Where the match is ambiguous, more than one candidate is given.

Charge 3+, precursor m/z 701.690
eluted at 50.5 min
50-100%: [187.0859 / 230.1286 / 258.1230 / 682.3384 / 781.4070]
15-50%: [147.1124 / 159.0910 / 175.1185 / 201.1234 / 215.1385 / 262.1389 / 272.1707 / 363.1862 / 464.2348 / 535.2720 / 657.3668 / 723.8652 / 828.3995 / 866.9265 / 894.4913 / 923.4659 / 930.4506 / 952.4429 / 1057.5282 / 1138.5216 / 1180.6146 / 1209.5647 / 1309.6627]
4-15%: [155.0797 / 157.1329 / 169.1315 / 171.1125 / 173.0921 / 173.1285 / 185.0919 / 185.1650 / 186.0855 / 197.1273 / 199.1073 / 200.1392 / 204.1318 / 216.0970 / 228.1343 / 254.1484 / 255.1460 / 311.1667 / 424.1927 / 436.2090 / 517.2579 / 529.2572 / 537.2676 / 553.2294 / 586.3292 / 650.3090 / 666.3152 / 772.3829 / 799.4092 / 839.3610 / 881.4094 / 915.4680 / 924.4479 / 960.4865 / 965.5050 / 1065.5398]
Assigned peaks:
- y1+, 147.1124
- imm. W, 159.0910
- y3-H2O++, 173.0921
- NA internal, 186.0855
- IT-H2O internal, 197.1273
- IT internal, 215.1385
- TN internal, 216.0970
- a2+, 230.1286
- b2+, 258.1230
- y2+, 262.1389
- y3+, 363.1862
- TNAH internal, 424.1927
- y4+, 464.2348
- y5-H2O+, 517.2579
- y5+, 535.2720
- y6+, 682.3384
- y14++, 723.8652
- y7+, 781.4070
- y17++, 866.9265
- y8+, 894.4913
- y18++, 923.4659
- b11+, 1138.5216
- y12+, 1180.6146
- b12+, 1209.5647
- y13+, 1309.6627
Potential peptides:
- AWITNAHESGAAIVFATTDK (99%)
Modified residues: none | Matched intensity: 52% | Cleavages seen: 14 of 19 | Species: Phaeodactylum tricornutum

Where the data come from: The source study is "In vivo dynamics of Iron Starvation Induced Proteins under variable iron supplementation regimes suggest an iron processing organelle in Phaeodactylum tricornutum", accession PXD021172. The sample comes from Phaeodactylum tricornutum. The proteins had been digested by trypsin. Instrument: Q Exactive Plus.